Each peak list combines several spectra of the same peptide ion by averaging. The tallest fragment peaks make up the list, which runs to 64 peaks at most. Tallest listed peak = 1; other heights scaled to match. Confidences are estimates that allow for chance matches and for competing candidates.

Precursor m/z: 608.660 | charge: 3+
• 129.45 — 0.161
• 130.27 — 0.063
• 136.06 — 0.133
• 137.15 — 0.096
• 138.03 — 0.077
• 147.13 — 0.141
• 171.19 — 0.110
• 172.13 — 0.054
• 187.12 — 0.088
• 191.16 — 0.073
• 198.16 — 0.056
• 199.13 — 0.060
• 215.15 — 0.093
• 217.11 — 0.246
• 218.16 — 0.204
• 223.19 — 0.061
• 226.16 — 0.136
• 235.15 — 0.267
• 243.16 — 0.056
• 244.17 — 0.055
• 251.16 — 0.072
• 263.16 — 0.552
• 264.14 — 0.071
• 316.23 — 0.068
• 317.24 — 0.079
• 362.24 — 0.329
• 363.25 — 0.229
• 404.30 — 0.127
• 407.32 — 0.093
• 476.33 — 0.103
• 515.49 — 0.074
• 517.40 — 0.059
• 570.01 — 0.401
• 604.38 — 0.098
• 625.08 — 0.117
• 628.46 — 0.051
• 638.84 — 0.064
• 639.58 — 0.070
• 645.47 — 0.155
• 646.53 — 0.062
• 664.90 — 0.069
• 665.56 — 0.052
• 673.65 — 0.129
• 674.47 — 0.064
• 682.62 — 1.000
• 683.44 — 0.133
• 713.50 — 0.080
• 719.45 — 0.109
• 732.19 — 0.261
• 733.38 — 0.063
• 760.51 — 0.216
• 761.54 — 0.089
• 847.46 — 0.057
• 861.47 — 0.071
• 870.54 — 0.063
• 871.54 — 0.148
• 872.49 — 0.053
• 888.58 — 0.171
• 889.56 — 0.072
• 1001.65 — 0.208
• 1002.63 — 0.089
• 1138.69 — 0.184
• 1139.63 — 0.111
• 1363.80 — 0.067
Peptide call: FDVVPQHIQN(deam)QISVAK
Confidence in the match: 0.75
Competing matches: FDVVPQHIQNQ(deam)ISVAK [0.20]
Annotated peaks (best match):
• 129.45 — 0.161 "none"
• 130.27 — 0.063 "none"
• 136.06 — 0.133 "none"
• 137.15 — 0.096 "none"
• 138.03 — 0.077 "none"
• 147.13 — 0.141 "y1"
• 171.19 — 0.110 "none"
• 172.13 — 0.054 "none"
• 187.12 — 0.088 "none"
• 191.16 — 0.073 "none"
• 198.16 — 0.056 "none"
• 199.13 — 0.060 "none"
• 215.15 — 0.093 "none"
• 217.11 — 0.246 "none"
• 218.16 — 0.204 "y2"
• 223.19 — 0.061 "none"
• 226.16 — 0.136 "none"
• 235.15 — 0.267 "a2"
• 243.16 — 0.056 "none"
• 244.17 — 0.055 "none"
• 251.16 — 0.072 "none"
• 263.16 — 0.552 "b2"
• 264.14 — 0.071 "none"
• 316.23 — 0.068 "none"
• 317.24 — 0.079 "y3"
• 362.24 — 0.329 "b3"
• 363.25 — 0.229 "none"
• 404.30 — 0.127 "y4"
• 407.32 — 0.093 "none"
• 476.33 — 0.103 "none"
• 515.49 — 0.074 "none"
• 517.40 — 0.059 "y5"
• 570.01 — 0.401 "y10++"
• 604.38 — 0.098 "none"
• 625.08 — 0.117 "y11-H2O++"
• 628.46 — 0.051 "y6-NH3"
• 638.84 — 0.064 "none"
• 639.58 — 0.070 "none"
• 645.47 — 0.155 "y6"
• 646.53 — 0.062 "y6 M+1"
• 664.90 — 0.069 "none"
• 665.56 — 0.052 "none"
• 673.65 — 0.129 "y12-H2O++"
• 674.47 — 0.064 "none"
• 682.62 — 1.000 "y12++"
• 683.44 — 0.133 "none"
• 713.50 — 0.080 "none"
• 719.45 — 0.109 "none"
• 732.19 — 0.261 "y13++"
• 733.38 — 0.063 "none"
• 760.51 — 0.216 "y7"
• 761.54 — 0.089 "y7 M+1"
• 847.46 — 0.057 "none"
• 861.47 — 0.071 "none"
• 870.54 — 0.063 "y8-H2O"
• 871.54 — 0.148 "y8-NH3"
• 872.49 — 0.053 "y8-NH3 M+1"
• 888.58 — 0.171 "y8"
• 889.56 — 0.072 "y8 M+1"
• 1001.65 — 0.208 "y9"
• 1002.63 — 0.089 "y9 M+1"
• 1138.69 — 0.184 "y10"
• 1139.63 — 0.111 "y10 M+1"
• 1363.80 — 0.067 "y12"

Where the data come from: This sample is of Zea mays origin. The peptide ions were fragmented by HCD. MS2 resolution: low (0.5 m/z tolerance).